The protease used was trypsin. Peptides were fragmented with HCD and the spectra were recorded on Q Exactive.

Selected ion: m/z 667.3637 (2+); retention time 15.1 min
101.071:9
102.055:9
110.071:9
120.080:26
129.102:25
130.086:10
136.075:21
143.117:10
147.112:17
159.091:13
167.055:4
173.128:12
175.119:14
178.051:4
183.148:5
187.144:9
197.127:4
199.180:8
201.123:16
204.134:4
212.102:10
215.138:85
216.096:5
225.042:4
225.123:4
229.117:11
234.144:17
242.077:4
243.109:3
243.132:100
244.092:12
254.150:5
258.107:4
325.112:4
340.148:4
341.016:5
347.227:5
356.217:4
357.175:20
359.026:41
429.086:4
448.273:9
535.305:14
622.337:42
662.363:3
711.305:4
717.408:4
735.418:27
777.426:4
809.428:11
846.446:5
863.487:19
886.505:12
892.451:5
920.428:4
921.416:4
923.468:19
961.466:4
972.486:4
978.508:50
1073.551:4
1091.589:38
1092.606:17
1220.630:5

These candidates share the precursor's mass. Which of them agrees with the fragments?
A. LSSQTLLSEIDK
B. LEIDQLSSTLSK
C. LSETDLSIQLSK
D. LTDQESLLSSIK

Which one? B, LEIDQLSSTLSK.

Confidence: 99%
Matched peaks: immonium Q at 101.071; immonium E at 102.055; y(1)-H2O at 129.102; y(1)-NH3 at 130.086; y(1) at 147.112; internal LS-CO at 173.128; internal LS at 201.123; a(2) at 215.138; internal DQ-CO at 216.096; b(2)-H2O at 225.123; internal ID at 229.117; y(2) at 234.144; b(2) at 243.132; internal DQ at 244.092; y(3) at 347.227; b(3) at 356.217; internal IDQ at 357.175; y(4) at 448.273; y(5) at 535.305; y(6) at 622.337; y(7)-H2O at 717.408; y(7) at 735.418; y(8)-NH3 at 846.446; y(9) at 978.508; y(10) at 1091.589; y(11) at 1220.630